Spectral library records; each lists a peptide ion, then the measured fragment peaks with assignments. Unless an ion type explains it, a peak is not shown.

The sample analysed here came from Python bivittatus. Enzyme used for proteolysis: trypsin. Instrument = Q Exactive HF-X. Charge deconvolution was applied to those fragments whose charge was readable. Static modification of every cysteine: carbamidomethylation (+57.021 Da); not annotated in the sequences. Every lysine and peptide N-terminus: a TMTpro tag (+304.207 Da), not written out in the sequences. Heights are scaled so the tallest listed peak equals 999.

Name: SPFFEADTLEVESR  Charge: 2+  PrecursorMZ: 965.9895
112.0872 14 Imm-R-NH3
120.0810 26 Imm-F
158.0923 23 y1-NH3+
175.1190 83 y1+
229.1183 12 int(EV)
245.1258 28 y2-NH3+
262.1509 211 y2+
277.1185 10 int(FE)
305.2144 77 intact tag
364.2515 110 a1+
391.1940 40 y3+
392.2463 465 b1+
473.2354 13 y4-NH3+
490.2613 118 y4+
521.2402 20 int(PFFE)
608.3724 33 a3+
619.3046 27 y5+
636.3679 81 b3+
707.3033 30 int(PFFEAD)
732.3892 30 y6+
755.4400 24 a4+
783.4361 51 b4+
815.4249 18 y7-H2O+
833.4368 390 y7+
912.4786 97 b5+
931.4357 11 y8-NH3+
948.4634 45 y8+
983.5153 31 b6+
1019.5004 122 y9+
1098.5421 86 b7+
1130.5302 16 y10-H2O+
1148.5431 84 y10+
1181.5795 16 b8-H2O+
1199.5894 54 b8+
1295.6105 80 y11+
1312.6735 13 b9+
1441.7173 26 b10+
1442.6835 42 y12+
1521.7186 22 y13-H2O+
1539.7329 432 y13+
1669.8320 15 b12+
1930.9709 999 precursor+
Reliability: 0.99

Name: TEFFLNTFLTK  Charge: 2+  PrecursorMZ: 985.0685
120.0810 62 Imm-F
198.0876 12 int(NT-H2O)
216.0981 12 int(NT)
305.2144 157 intact tag
378.2674 27 a1+
406.2622 171 b1+
451.3200 373 y1+
507.3094 36 a2+
517.2938 16 b2-H2O+
534.3578 11 y2-H2O+
535.3047 257 b2+
552.3679 375 y2+
647.4420 13 y3-H2O+
654.3787 96 a3+
664.3626 10 b3-H2O+
665.4515 215 y3+
682.3732 316 b3+
801.4467 115 a4+
811.4303 14 b4-H2O+
812.5205 179 y4+
829.4417 420 b4+
895.5575 15 y5-H2O+
913.5687 133 y5+
914.5302 37 a5+
924.5140 10 b5-H2O+
942.5259 294 b5+
1009.6030 14 y6-H2O+
1010.5874 20 y6-NH3+
1027.6106 188 y6+
1038.5679 15 b6-H2O+
1056.5684 234 b6+
1122.6779 18 y7-H2O+
1129.6238 30 a7+
1139.6058 102 b7-H2O+
1140.6945 136 y7+
1157.6156 174 b7+
1276.6917 51 a8+
1286.6709 94 b8-H2O+
1287.7656 78 y8+
1304.6848 125 b8+
1389.7708 19 a9+
1400.7473 18 b9-NH3+
1417.7682 146 b9+
1434.8337 60 y9+
1500.8109 15 b10-H2O+
1501.8003 15 b10-NH3+
1518.8151 59 b10+
1563.8724 40 y10+
1969.1290 999 precursor+
Reliability: 0.99

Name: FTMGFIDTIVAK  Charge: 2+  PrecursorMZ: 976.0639
120.0811 190 Imm-F
187.1442 20 int(TI-CO)
197.1286 35 int(TI-H2O)
201.1237 22 int(ID-CO)
215.1395 32 int(TI)
229.1187 29 int(ID)
305.2143 219 intact tag
424.2880 102 a1+
451.3199 559 y1+
452.2827 264 b1+
522.3571 403 y2+
525.3374 29 a2+
553.3301 196 b2+
621.4257 316 y3+
656.3750 35 a3+
684.3712 189 b3+
734.5092 67 y4+
741.3914 156 b4+
741.4210 88 y11-H2O++
835.5569 200 y5+
860.4657 120 a5+
888.4609 294 b5+
950.5837 168 y6+
967.0622 46 precursor-H2O++
973.5532 23 a6+
1001.5439 166 b6+
1063.6689 64 y7+
1116.5701 301 b7+
1199.6086 96 b8-H2O+
1210.7416 37 y8+
1217.6215 253 b8+
1267.7563 100 y9+
1312.6927 108 b9-H2O+
1330.7040 157 b9+
1398.7977 40 y10+
1429.7714 216 b10+
1499.8507 72 y11+
1500.8090 92 b11+
1951.1206 999 precursor+
Reliability: 0.99